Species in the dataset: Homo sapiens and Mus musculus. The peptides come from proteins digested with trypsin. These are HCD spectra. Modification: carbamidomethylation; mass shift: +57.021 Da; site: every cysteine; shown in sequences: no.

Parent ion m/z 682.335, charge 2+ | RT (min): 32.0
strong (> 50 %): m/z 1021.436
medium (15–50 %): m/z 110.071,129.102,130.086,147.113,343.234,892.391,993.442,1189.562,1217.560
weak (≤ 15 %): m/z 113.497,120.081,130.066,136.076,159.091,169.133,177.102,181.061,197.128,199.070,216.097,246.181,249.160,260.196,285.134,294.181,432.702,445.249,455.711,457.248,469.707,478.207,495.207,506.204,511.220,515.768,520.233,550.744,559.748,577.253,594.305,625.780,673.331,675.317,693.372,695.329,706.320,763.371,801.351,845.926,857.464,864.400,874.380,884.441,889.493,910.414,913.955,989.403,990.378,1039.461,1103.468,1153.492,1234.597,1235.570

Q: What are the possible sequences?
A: GFERESWEPVK - 99%

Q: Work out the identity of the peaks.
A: 1021.44 = b8; 147.11 = y1; 343.23 = y3; 1217.56 = b10; 129.10 = y1-H2O; 1189.56 = a10; 130.09 = y1-NH3; 892.39 = b7; 993.44 = a8; 169.13 = int. PV-CO; 197.13 = int. PV; 559.75 = b9^2+; 673.33 = prec-H2O^2+; 120.08 = imm(F); 511.22 = b8^2+; 864.40 = a7; 246.18 = y2; 177.10 = a2; 706.32 = b6; 874.38 = b7-H2O; 159.09 = imm(W); 515.77 = y8^2+; 550.74 = b9-H2O^2+

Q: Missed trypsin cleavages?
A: It contains 1, located after R4.

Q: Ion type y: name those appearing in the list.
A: y1, y2, y3 and y8.

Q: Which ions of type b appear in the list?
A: b6, b7, b8, b9 and b10.

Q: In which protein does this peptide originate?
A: Calcium-dependent secretion activator 1 (CADPS, Q9ULU8, Homo sapiens), residues 999 to 1009 (shared; other genes: 1).